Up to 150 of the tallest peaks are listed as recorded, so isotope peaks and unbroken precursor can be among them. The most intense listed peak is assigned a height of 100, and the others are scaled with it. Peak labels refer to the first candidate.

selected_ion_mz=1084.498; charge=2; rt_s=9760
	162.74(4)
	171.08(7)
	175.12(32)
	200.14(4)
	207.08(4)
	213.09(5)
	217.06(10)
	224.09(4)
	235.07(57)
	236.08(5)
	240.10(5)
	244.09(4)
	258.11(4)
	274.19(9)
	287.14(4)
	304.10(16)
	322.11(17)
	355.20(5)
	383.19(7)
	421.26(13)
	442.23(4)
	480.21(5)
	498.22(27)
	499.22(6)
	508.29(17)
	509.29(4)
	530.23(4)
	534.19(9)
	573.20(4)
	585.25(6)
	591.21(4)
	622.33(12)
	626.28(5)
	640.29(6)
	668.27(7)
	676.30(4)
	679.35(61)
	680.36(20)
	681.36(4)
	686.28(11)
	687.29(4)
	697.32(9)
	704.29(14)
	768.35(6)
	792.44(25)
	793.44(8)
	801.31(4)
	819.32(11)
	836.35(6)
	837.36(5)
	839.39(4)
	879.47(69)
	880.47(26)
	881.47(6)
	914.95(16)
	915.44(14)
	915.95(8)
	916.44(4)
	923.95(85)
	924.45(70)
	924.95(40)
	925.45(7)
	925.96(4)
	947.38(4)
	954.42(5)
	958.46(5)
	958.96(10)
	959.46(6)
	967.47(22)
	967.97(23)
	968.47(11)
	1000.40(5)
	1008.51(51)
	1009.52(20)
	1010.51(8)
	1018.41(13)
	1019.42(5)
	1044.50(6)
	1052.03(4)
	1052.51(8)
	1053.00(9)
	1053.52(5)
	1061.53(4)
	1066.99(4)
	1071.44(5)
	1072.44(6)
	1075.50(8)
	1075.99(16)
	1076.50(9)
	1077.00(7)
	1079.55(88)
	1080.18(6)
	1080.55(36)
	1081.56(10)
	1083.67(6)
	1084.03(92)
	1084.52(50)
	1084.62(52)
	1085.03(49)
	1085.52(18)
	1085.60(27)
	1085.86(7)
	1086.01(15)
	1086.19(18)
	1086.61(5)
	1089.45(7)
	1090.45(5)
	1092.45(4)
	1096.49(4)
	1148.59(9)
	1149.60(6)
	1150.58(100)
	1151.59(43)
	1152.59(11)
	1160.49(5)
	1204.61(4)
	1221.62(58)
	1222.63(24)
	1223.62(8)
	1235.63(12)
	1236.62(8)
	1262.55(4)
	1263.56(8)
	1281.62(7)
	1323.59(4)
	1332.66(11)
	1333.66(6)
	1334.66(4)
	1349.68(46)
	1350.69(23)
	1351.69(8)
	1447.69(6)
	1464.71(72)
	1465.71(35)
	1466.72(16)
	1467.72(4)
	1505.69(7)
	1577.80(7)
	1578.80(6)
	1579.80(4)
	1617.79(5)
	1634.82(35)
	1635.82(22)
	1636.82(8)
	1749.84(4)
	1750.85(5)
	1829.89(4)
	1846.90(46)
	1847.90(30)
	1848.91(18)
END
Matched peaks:
| m/z | ion |
|---|---|
| 175.12 | y(1) +R |
| 274.19 | y(2) +V |
| 421.26 | y(3) +F |
| 508.29 | y(4) +S |
| 622.33 | y(5) +N |
| 679.35 | y(6) +G |
| 792.44 | y(7) +L |
| 879.47 | y(8) +S |
| 1008.51 | y(9) +E |
| 1079.55 | y(10) +A |
| 1150.58 | y(11) +A |
| 1221.62 | y(12) +A |
| 1349.68 | y(13) +Q |
| 1464.71 | y(14) +D |
| 1577.80 | y(15) +L |
| 1634.82 | y(16) +G |
| 1749.84 | y(17) +D |
| 1846.90 | y(18) +P |
| 923.95 | y(18)(2+) |
| 967.47 | y(19)(2+) +S |
| 235.07 | b(2) +M[+15.9949]S |
| 322.11 | b(3) +S |
| 534.19 | b(5) +PD |
| 591.21 | b(6) +G |
| 704.29 | b(7) +L |
| 819.32 | b(8) +D |
| 947.38 | b(9) +Q |
| 1018.41 | b(10) +A |
| 1089.45 | b(11) +A |
| 1160.49 | b(12) +A |
| 1061.53 | y(10)-H2O |
| 1204.61 | y(12)-NH3 |
| 1332.66 | y(13)-NH3 |
| 1447.69 | y(14)-NH3 |
| 1617.79 | y(16)-NH3 |
| 914.95 | y(18)-H2O(2+) |
| 958.46 | y(19)-H2O(2+) |
| 958.96 | y(19)-NH3(2+) |
| 171.08 | b(2)-CH4SO |
| 217.06 | b(2)-H2O |
| 258.11 | b(3)-CH4SO |
| 304.10 | b(3)-H2O |
| 573.20 | b(6)-H2O |
| 640.29 | b(7)-CH4SO |
| 686.28 | b(7)-H2O |
| 801.31 | b(8)-H2O |
| 954.42 | b(10)-CH4SO |
| 1000.40 | b(10)-H2O |
| 1071.44 | b(11)-H2O |
| 1096.49 | b(12)-CH4SO |
| 207.08 | a(2) |
| 676.30 | a(7) |
| 1075.50 | precursor-H2O(2+) |
| 1075.99 | precursor-NH3(2+) |
| 213.09 | int. PD |
| 244.09 | int. DQ |
| 383.19 | int. PDGL |
| 498.22 | int. PDGLD |
| 626.28 | int. PDGLDQ |
| 236.08 | b(2)+i |
| 499.22 | int. PDGLD+i |
| 509.29 | y(4)+i |
| 680.36 | y(6)+i |
| 681.36 | y(6)+2i |
| 687.29 | b(7)-H2O+i |
| 793.44 | y(7)+i |
| 880.47 | y(8)+i |
| 881.47 | y(8)+2i |
| 915.44 | y(18)-H2O(2+)+i |
| 915.95 | y(18)-H2O(2+)+2i |
| 916.44 | y(18)-H2O(2+)+3i |
| 924.45 | y(18)(2+)+i |
| 924.95 | y(18)(2+)+2i |
| 925.45 | y(18)(2+)+3i |
| 959.46 | y(19)-NH3(2+)+i |
| 967.97 | y(19)(2+)+i |
| 968.47 | y(19)(2+)+2i |
| 1009.52 | y(9)+i |
| 1010.51 | y(9)+2i |
| 1072.44 | b(11)-H2O+i |
| 1076.50 | precursor-NH3(2+)+i |
| 1077.00 | precursor-NH3(2+)+2i |
| 1080.55 | y(10)+i |
| 1081.56 | y(10)+2i |
| 1090.45 | b(11)+i |
| 1151.59 | y(11)+i |
| 1152.59 | y(11)+2i |
| 1222.63 | y(12)+i |
| 1223.62 | y(12)+2i |
| 1333.66 | y(13)-NH3+i |
| 1334.66 | y(13)-NH3+2i |
| 1350.69 | y(13)+i |
| 1351.69 | y(13)+2i |
| 1465.71 | y(14)+i |
| 1466.72 | y(14)+2i |
| 1467.72 | y(14)+3i |
| 1578.80 | y(15)+i |
| 1579.80 | y(15)+2i |
| 1635.82 | y(16)+i |
| 1636.82 | y(16)+2i |
| 1750.85 | y(17)+i |
| 1847.90 | y(18)+i |
| 1848.91 | y(18)+2i |
Candidate: M[+15.9949]SSPDGLDQAAAESLGNSFVR (almost certain, 99%)
Molecular formula: C89H142N26O35S
Monoisotopic mass: 2166.9852 Da
Protein's organism: Drosophila melanogaster
Precursor neutral mass: 2166.981 Da
Order taken from the database: M1-S2

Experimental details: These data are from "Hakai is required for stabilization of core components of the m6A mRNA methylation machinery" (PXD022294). Taxonomy: Drosophila melanogaster. Sample conditions: strain: S2R+; material: cells; genotype: control knockdown (lacZ dsRNA). Enzyme used for proteolysis: trypsin. Instrument and fragmentation method: Q Exactive Plus, HCD.